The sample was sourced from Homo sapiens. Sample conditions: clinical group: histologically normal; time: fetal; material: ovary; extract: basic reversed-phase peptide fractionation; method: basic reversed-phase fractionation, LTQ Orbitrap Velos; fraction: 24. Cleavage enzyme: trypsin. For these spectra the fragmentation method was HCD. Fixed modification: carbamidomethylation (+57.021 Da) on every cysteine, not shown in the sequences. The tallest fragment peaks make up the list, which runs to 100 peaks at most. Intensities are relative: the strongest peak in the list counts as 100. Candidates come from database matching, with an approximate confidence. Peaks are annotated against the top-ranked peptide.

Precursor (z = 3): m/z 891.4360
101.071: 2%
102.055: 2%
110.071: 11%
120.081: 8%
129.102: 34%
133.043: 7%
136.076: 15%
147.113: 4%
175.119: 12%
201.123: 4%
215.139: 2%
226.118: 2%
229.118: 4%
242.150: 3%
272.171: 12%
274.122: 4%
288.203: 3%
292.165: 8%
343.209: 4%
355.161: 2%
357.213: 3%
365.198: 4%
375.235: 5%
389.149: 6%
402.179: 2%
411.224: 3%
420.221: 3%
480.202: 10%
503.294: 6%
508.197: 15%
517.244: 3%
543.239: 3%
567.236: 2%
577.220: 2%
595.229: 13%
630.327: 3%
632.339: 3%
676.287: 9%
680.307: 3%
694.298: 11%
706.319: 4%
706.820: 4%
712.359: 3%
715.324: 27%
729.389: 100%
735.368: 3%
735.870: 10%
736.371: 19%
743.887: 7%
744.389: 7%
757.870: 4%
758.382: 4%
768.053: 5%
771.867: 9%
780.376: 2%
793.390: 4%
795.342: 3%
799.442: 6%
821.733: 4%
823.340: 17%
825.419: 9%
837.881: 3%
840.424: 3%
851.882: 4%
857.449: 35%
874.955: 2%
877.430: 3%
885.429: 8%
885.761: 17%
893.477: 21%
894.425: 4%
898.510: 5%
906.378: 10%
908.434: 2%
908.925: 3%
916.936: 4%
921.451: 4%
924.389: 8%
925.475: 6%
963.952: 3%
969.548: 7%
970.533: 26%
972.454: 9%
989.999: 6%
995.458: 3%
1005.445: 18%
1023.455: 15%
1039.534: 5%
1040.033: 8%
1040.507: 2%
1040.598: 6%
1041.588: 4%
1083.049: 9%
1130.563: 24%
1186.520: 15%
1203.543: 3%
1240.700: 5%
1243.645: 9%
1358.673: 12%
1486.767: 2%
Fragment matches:
175.119	y1 +R
288.203	y2 +L
375.235	y3 +S
503.294	y4 +Q
632.339	y5 +E
729.389	y6 +P
365.198	y6 2+
857.449	y7 +Q
970.533	y8 +L
1130.563	y9 +C
1243.645	y10 +L
1358.673	y11 +D
1486.767	y12 +K
743.887	y12 2+
825.419	y13 2+ +Y
874.955	y14 2+ +V
925.475	y15 2+ +T
989.999	y16 2+ +E
1039.534	y17 2+ +V
1083.049	y18 2+ +S
768.053	y19 3+ +H
508.197	b4
595.229	b5 +S
694.298	b6 +V
823.340	b7 +E
924.389	b8 +T
1023.455	b9 +V
1186.520	b10 +Y
715.324	b12 2+ +KD
771.867	b13 2+ +L
851.882	b14 2+ +C
972.454	b16 2+ +LQ
712.359	y6-NH3
840.424	y7-NH3
420.221	y7-H2O 2+
735.368	y12-NH3 2+
577.220	b5-H2O
676.287	b6-H2O
906.378	b8-H2O
1005.445	b9-H2O
706.319	b12-H2O 2+
480.202	a4
567.236	a5
795.342	a7
995.458	a9
885.429	precursor-H2O 3+
885.761	precursor-NH3 3+
201.123	internal-TV
226.118	internal-QP
229.118	internal-VE
242.150	internal-LQ
274.122	internal-LC
292.165	internal-YK
355.161	internal-QPE
357.213	internal-KDL
389.149	internal-DLC
402.179	internal-CLQ
517.244	internal-KDLC
101.071	imm(Q)
102.055	imm(E)
110.071	imm(H)
133.043	imm(C(cam))
136.076	imm(Y)
706.820	b12-H2O 2+ 13C
744.389	y12 2+ 13C
1040.033	y17 2+ 13C
Suggested sequence: (-17.03)-QVCHSVETVYKDLCLQPEQSLR 99%
Elemental formula: C114H182N32O38S2 | Monoisotopic mass: 2671.2734 Da | Backbone bonds with an ion: 19 of 21 | Protein match: Synaptonemal complex central element protein 2 (SYCE2, Q6PIF2) | Position in protein: 148-169 | Taxon: Homo sapiens | Neutral mass: 2671.286 Da | Order not shown by the fragments: Q1-C3